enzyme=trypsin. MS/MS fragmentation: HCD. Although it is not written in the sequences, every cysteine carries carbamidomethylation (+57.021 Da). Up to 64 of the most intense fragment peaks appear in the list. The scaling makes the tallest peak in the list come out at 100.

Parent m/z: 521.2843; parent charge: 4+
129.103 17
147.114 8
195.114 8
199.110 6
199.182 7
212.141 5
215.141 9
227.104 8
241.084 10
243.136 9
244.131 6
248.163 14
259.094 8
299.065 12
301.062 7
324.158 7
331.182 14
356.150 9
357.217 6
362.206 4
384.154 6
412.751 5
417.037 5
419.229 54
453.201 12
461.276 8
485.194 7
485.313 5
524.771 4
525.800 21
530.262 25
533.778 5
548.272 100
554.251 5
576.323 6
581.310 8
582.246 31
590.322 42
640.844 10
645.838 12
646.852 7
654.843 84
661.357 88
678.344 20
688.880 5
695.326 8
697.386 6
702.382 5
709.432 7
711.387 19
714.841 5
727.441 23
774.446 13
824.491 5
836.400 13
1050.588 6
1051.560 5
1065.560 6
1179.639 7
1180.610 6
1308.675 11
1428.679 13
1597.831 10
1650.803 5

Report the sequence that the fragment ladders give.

Taking the precursor at m/z 521.2843 with its charge of 4+, we get a neutral mass of 2081.108 Da.

Reading from the C-terminal end, the y series starts at water plus a proton (19.018):
y1 147.114: +128.096 = K
y2 248.163: +101.049 = T
y3 362.206: +114.043 = N
y4 419.229: +57.023 = G
y5 548.272: +129.043 = E
y6 661.357: +113.085 = L/I
y7 774.446: +113.089 = L/I
Subtract the last y ion from the whole peptide (MH+): 1307.67 = a gap that this step does not resolve

b series | from N-terminus | start H+ (1.007):
b2 244.131: +243.124 = a gap that may be D + K, or R + S (this step gives no order)
b3 357.217: +113.086 = L/I
b4 485.313: +128.096 = K
b6 727.441: +242.128 = a gap that may be E + L/I, or K + N (this step gives no order)
b7 824.491: +97.050 = P
b9 1050.588: +226.097 = a gap that may be E + P (this step gives no order)
b10 1179.639: +129.051 = E
b11 1308.675: +129.036 = E

From these steps alone: [gap 243.124]LK[gap 242.128]P[gap 226.097]EELLEGNTK. Read L as L or I.

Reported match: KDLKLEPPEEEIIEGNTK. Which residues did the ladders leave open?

243.124: KD, 243.122 by calculation
242.128: LE, 242.127 by calculation
226.097: PE, 226.095 by calculation
Whole peptide: calculated 2081.089 Da, measured 2081.108.

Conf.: 0.99
Peak identities:
- 147.114: y(1)
- 248.163: y(2)
- 362.206: y(3)
- 419.229: y(4)
- 548.272: y(5)
- 661.357: y(6)
- 331.182: y(6) 2+
- 774.446: y(7)
- 678.344: y(12) 2+
- 244.131: b(2)
- 357.217: b(3)
- 485.313: b(4)
- 727.441: b(6)
- 824.491: b(7)
- 412.751: b(7) 2+
- 461.276: b(8) 2+
- 1050.588: b(9)
- 525.800: b(9) 2+
- 1179.639: b(10)
- 590.322: b(10) 2+
- 1308.675: b(11)
- 654.843: b(11) 2+
- 711.387: b(12) 2+
- 129.103: y(1)-H2O
- 530.262: y(5)-H2O
- 227.104: b(2)-NH3
- 709.432: b(6)-H2O
- 645.838: b(11)-H2O 2+
- 702.382: b(12)-H2O 2+
- 195.114: PP internal
- 215.141: LE-CO internal
- 241.084: EE-H2O internal
- 243.136: LE internal
- 259.094: EE internal
- 324.158: EPP internal
- 356.150: PEE internal
- 453.201: EPPE internal
- 485.194: PEEE internal
- 582.246: PPEEE internal
- 695.326: PPEEEI internal